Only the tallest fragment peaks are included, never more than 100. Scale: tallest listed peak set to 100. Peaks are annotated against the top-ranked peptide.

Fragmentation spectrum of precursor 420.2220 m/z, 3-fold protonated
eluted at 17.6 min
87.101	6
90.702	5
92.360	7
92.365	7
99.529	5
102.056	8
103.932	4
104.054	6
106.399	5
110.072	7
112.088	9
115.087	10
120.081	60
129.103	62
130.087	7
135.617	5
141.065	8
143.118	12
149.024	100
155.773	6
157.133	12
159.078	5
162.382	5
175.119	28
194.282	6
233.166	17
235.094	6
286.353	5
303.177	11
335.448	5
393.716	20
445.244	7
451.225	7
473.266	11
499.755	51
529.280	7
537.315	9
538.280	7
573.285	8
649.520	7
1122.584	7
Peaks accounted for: 102.056 is imm. E | 112.088 is imm. R-NH3 | 120.081 is imm. F | 175.119 is y1 | 233.166 is a2 | 303.177 is y2 | 393.716 is y6++ | 451.225 is y7++ | 499.755 is y8++ | 529.280 is y4 | 573.285 is y9++
Proposed peptide: IFPDRTPEQR
Posterior probability: 95%
Molecular formula: C55H87N17O17; Intensity explained: 39%; Cleavages seen: 7 of 9; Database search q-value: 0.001

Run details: The sample analysed here came from Salmo salar. The sample: material: skin mucus; time: 7 weeks of feeding. Proteins were digested with trypsin. Acquisition details: instrument Q Exactive, fragmentation HCD.